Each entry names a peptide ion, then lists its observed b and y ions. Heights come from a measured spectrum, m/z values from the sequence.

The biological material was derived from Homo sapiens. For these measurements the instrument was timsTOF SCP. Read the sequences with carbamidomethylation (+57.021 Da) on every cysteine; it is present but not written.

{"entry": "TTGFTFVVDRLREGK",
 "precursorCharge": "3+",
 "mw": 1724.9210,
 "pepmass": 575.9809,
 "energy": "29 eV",
 "mz_values": [407.193, 609.851, 660.375, 733.909, 758.463, 761.904, 762.420, 812.944, 972.559],
 "intensity_values": [240, 923, 808, 345, 322, 135, 999, 430, 187],
 "ion": ["b4", "y10^2+", "y11^2+", "y12^2+", "y6", "b13^2+", "y13^2+", "y14^2+", "y8"]}

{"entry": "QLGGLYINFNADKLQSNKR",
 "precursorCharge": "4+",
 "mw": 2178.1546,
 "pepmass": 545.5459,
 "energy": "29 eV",
 "mz_values": [437.267, 494.780, 504.289, 530.299, 587.320, 632.340, 632.347, 660.855, 717.872, 717.876, 745.424, 745.432, 855.950, 873.526],
 "intensity_values": [963, 718, 634, 574, 999, 227, 317, 736, 479, 431, 335, 389, 461, 180],
 "ion": ["y7^2+", "y8^2+", "y4", "y9^2+", "y10^2+", "b6", "y5", "y11^2+", "b13^2+", "y12^2+", "b7", "y6", "y14^2+", "y7"]}

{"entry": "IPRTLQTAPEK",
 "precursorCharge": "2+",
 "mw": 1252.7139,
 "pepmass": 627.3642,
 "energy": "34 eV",
 "mz_values": [367.245, 373.208, 444.245, 468.293, 545.293, 581.377, 673.352, 709.436, 786.436, 810.483, 881.520, 1107.616],
 "intensity_values": [447, 999, 789, 497, 491, 436, 331, 337, 508, 486, 574, 55],
 "ion": ["b3", "y3", "y4", "b4", "y5", "b5", "y6", "b6", "y7", "b7", "b8", "b10"]}

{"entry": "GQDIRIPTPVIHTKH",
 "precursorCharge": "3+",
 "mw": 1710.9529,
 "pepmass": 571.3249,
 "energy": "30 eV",
 "mz_values": [285.653, 385.219, 416.245, 441.246, 489.772, 522.278, 570.299, 635.362, 683.383, 706.430, 734.431, 778.949, 831.484, 881.484, 932.531, 1190.689],
 "intensity_values": [999, 188, 548, 628, 405, 457, 257, 434, 320, 131, 468, 754, 234, 525, 525, 297],
 "ion": ["b5^2+", "y3", "y7^2+", "b8^2+", "b9^2+", "y4", "b5", "y5", "b6", "y12^2+", "y6", "b14^2+", "y7", "b8", "y8", "b11"]}

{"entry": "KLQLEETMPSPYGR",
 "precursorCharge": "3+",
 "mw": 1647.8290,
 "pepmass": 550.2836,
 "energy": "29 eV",
 "mz_values": [246.632, 338.674, 395.204, 421.735, 454.718, 483.329, 492.257, 579.289, 579.297, 612.372, 676.341, 741.414, 807.382, 842.462, 973.502],
 "intensity_values": [436, 288, 272, 304, 304, 307, 129, 323, 267, 116, 999, 186, 167, 175, 213],
 "ion": ["y4^2+", "y6^2+", "y3", "b7^2+", "y8^2+", "b4", "y4", "y5", "b10^2+", "b5", "y6", "b6", "y7", "b7", "b8"]}

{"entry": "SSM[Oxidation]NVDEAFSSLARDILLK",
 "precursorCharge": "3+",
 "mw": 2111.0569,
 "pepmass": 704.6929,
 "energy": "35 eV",
 "mz_values": [260.197, 373.281, 379.250, 436.150, 471.311, 486.365, 535.218, 631.877, 650.245, 667.396, 731.917, 757.493, 779.288, 789.430, 838.965, 895.986, 1115.678],
 "intensity_values": [699, 999, 839, 810, 391, 573, 636, 740, 615, 705, 419, 601, 286, 957, 503, 643, 580],
 "ion": ["y2", "y3", "y6^2+", "b4", "y8^2+", "y4", "b5", "y11^2+", "b6", "y12^2+", "y13^2+", "y6", "b7", "y14^2+", "y15^2+", "y16^2+", "y10"]}

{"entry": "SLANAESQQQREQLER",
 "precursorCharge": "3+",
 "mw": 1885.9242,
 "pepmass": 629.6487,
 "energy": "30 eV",
 "mz_values": [272.160, 273.156, 386.203, 457.241, 479.757, 543.786, 545.304, 586.283, 607.815, 651.331, 715.853, 751.371, 801.374, 808.393, 843.911, 900.453],
 "intensity_values": [106, 91, 246, 175, 253, 249, 133, 197, 236, 285, 719, 241, 111, 472, 999, 155],
 "ion": ["b3", "y4^2+", "b4", "b5", "y7^2+", "y8^2+", "y4", "b6", "y9^2+", "y10^2+", "y11^2+", "y12^2+", "b8", "y13^2+", "y14^2+", "y15^2+"]}

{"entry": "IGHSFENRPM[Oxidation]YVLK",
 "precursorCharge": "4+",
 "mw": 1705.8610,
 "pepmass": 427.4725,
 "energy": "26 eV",
 "mz_values": [260.197, 308.172, 359.265, 383.712, 395.204, 471.233, 518.784, 519.759, 522.329, 542.272, 583.305, 593.277, 656.840, 669.364, 671.315, 674.809, 700.356, 766.417, 785.358],
 "intensity_values": [574, 586, 532, 867, 568, 999, 969, 490, 431, 652, 275, 371, 389, 293, 257, 915, 539, 138, 389],
 "ion": ["y2", "b3", "y3", "y6^2+", "b4", "b8^2+", "y8^2+", "b9^2+", "y4", "b5", "y9^2+", "b10^2+", "y10^2+", "y5", "b6", "b11^2+", "y11^2+", "y6", "b7"]}

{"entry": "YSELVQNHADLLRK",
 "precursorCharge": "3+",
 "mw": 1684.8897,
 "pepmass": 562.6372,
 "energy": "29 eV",
 "mz_values": [303.214, 380.145, 416.298, 426.756, 483.778, 486.233, 493.229, 529.382, 547.807, 592.298, 597.341, 644.409, 653.883, 715.446, 718.404, 761.920, 834.399, 852.505, 966.548, 1094.607],
 "intensity_values": [235, 265, 202, 442, 430, 400, 199, 205, 373, 304, 999, 322, 479, 108, 590, 533, 193, 268, 190, 238],
 "ion": ["y2", "b3", "y3", "y7^2+", "y8^2+", "b8^2+", "b4", "y4", "y9^2+", "b5", "y10^2+", "y5", "y11^2+", "y6", "y12^2+", "y13^2+", "b7", "y7", "y8", "y9"]}

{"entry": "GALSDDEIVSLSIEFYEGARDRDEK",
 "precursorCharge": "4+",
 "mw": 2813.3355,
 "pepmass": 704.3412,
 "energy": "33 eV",
 "mz_values": [329.182, 473.739, 538.260, 688.278, 757.847, 801.362, 814.389, 857.905, 900.431, 914.447, 957.963, 987.463, 1007.497, 1064.039, 1128.561, 1187.579],
 "intensity_values": [691, 972, 952, 704, 838, 396, 664, 704, 255, 791, 999, 409, 630, 510, 382, 201],
 "ion": ["b4", "y8^2+", "y9^2+", "b7", "y12^2+", "b8", "y13^2+", "y14^2+", "b9", "y15^2+", "y16^2+", "b10", "y17^2+", "y18^2+", "y19^2+", "b12"]}

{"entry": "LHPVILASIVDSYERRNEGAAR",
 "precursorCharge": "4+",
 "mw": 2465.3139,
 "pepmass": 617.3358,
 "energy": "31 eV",
 "mz_values": [251.150, 348.203, 374.215, 465.255, 503.257, 560.355, 617.300, 654.824, 712.337, 818.414, 861.930, 897.448, 925.518, 953.990, 1010.532, 1060.066, 1108.593],
 "intensity_values": [732, 625, 663, 884, 442, 663, 648, 999, 519, 671, 648, 755, 656, 724, 679, 625, 602],
 "ion": ["b2", "b3", "y4", "y8^2+", "y5", "b5", "y6", "y11^2+", "y12^2+", "y14^2+", "y15^2+", "y16^2+", "b16^2+", "y17^2+", "y18^2+", "y19^2+", "y20^2+"]}

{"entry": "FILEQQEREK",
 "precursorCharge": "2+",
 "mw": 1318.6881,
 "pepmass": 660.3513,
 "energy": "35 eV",
 "mz_values": [276.155, 503.286, 561.299, 689.358, 817.416, 946.459, 1059.543, 1172.627],
 "intensity_values": [264, 527, 663, 831, 440, 144, 999, 496],
 "ion": ["y2", "b4", "y4", "y5", "y6", "y7", "y8", "y9"]}

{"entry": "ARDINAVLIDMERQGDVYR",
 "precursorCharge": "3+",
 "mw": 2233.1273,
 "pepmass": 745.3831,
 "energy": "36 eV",
 "mz_values": [321.172, 338.182, 343.172, 370.706, 437.251, 447.233, 570.299, 577.275, 641.337, 737.358, 740.405, 747.872, 749.396, 832.925, 853.489, 899.449, 948.983],
 "intensity_values": [815, 467, 234, 497, 517, 422, 159, 999, 114, 50, 442, 109, 393, 581, 432, 731, 661],
 "ion": ["b6^2+", "y2", "b3", "b7^2+", "y3", "y7^2+", "b5", "y9^2+", "b6", "y6", "b7", "y12^2+", "b13^2+", "y14^2+", "b8", "b16^2+", "b17^2+"]}